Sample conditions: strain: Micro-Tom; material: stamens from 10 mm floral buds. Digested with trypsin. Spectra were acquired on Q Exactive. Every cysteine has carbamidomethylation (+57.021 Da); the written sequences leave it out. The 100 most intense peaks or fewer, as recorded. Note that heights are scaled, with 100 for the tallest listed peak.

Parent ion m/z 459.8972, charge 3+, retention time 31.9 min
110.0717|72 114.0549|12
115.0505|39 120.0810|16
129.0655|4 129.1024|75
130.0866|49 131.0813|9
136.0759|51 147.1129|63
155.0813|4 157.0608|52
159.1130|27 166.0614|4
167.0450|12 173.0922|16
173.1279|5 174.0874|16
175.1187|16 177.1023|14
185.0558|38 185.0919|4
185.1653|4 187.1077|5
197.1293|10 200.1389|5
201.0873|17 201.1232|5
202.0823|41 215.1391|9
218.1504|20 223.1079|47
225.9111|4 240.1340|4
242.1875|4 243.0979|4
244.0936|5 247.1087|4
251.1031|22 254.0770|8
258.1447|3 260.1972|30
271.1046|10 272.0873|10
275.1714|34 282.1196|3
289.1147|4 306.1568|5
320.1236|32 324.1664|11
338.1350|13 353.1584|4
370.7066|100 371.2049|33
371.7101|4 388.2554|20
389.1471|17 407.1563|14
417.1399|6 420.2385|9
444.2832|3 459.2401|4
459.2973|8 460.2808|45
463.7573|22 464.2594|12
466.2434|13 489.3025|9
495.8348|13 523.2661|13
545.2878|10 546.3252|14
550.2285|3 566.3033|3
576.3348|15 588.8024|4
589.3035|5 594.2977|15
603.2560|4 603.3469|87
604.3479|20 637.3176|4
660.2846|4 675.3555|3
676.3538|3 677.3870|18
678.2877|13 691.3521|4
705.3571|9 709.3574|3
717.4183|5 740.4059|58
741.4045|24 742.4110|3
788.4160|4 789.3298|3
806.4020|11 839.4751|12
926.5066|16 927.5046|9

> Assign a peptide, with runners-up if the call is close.
  SNSYSVHGSALGAK (0.99)

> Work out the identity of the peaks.
  370.7066 y8²⁺
  603.3469 y7
  129.1024 y1-H2O
  110.0717 immonium H
  147.1129 y1
  740.4059 y8
  136.0759 immonium Y
  130.0866 y1-NH3
  223.1079 int(SY-CO)
  202.0823 b2
  185.0558 b2-NH3
  275.1714 y3
  371.2049 y8²⁺ iso1
  320.1236 int(SYS-H2O)
  159.1130 int(SV-CO)
  741.4045 y8 iso1
  251.1031 int(SY)
  463.7573 y10²⁺
  218.1504 y2
  388.2554 y4
  604.3479 y7 iso1
  174.0874 a2
  926.5066 y10
  546.3252 y6
  338.1350 int(SYS)
  464.2594 y10²⁺ iso1
  839.4751 y9
  324.1664 int(SVH)
  545.2878 y11²⁺
  272.0873 b3-NH3
  271.1046 b3-H2O
  927.5046 y10 iso1
  420.2385 y9²⁺
  201.1232 y2-NH3
  187.1077 int(SV)
  306.1568 int(SVH-H2O)
  200.1389 y2-H2O
  589.3035 y12²⁺ iso1
  637.3176 y13-NH3²⁺
  129.0655 int(GA)
  289.1147 b3
  371.7101 y8²⁺ iso2
  353.1584 int(HGSA)
  588.8024 y12²⁺
  258.1447 y3-NH3
  742.4110 y8 iso2
  282.1196 int(HGS)

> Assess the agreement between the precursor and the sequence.
Calculated m/z 459.8968 implies an error of +1.0 ppm.